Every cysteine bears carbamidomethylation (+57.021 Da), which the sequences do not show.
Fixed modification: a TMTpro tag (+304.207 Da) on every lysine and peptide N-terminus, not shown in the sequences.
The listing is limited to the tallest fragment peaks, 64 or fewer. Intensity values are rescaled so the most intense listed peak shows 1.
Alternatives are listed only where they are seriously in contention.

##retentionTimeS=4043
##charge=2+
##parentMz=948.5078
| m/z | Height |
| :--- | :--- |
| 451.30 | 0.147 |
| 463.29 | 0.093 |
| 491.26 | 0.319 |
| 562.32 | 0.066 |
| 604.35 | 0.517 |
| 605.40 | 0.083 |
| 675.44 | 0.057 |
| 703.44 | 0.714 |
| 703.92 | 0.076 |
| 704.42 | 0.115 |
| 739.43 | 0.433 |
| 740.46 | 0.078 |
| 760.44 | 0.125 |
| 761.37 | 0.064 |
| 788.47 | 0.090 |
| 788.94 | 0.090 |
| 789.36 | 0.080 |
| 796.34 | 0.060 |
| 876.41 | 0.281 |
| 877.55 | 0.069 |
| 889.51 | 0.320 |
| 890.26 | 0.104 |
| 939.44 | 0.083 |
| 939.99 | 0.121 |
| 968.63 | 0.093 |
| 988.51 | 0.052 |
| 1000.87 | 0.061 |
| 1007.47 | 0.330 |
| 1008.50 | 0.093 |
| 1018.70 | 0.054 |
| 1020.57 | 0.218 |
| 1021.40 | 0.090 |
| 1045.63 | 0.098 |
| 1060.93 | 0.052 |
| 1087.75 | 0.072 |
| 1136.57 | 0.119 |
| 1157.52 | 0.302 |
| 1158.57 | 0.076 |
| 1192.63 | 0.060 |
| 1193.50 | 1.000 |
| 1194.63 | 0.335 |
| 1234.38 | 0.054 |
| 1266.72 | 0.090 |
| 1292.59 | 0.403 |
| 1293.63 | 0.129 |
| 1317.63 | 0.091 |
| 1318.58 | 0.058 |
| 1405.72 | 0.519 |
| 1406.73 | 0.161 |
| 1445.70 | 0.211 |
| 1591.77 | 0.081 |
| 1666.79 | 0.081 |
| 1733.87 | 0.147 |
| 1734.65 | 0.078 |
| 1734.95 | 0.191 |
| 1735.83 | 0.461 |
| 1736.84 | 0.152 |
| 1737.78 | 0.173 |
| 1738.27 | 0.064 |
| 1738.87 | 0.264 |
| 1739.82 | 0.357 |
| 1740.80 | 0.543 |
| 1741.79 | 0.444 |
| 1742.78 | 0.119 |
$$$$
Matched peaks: 451.30 [y1], 739.43 [y3], 876.41 [y4], 1007.47 [y5], 1136.57 [y6], 1193.50 [y7], 1292.59 [y8], 1405.72 [y9], 491.26 [b1], 604.35 [b2], 703.44 [b3], 760.44 [b4], 889.51 [b5], 1020.57 [b6], 1157.52 [b7], 1317.63 [b8], 1445.70 [b9], 562.32 [y2-NH3], 463.29 [a1], 675.44 [a3], 939.44 [parent-H2O 2+], 605.40 [b2 isotope], 740.46 [y3 isotope], 761.37 [b4 isotope], 877.55 [y4 isotope], 1008.50 [y5 isotope], 1021.40 [b6 isotope], 1158.57 [b7 isotope], 1194.63 [y7 isotope], 1293.63 [y8 isotope], 1318.58 [b8 isotope], 1406.73 [y9 isotope]
Peptide: WLVGEMHCQK [99%]
Calculated mass: 1895.0043 Da; Precursor mass error: -1.7 ppm; Neutral mass: 1895.001 Da

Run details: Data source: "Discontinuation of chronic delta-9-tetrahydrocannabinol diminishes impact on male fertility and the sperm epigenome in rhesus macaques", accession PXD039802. Source species: Macaca mulatta. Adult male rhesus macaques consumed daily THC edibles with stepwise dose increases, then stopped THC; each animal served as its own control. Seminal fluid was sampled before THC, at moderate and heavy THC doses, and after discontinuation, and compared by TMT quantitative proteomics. Sample conditions: run type: fraction series; material: seminal fluid; mixed conditions: pre-THC, moderate THC, heavy THC and post-discontinuation samples plus pooled reference. Digestion protease: trypsin. Acquired on Orbitrap Fusion. Fragment tolerance: 0.5 m/z.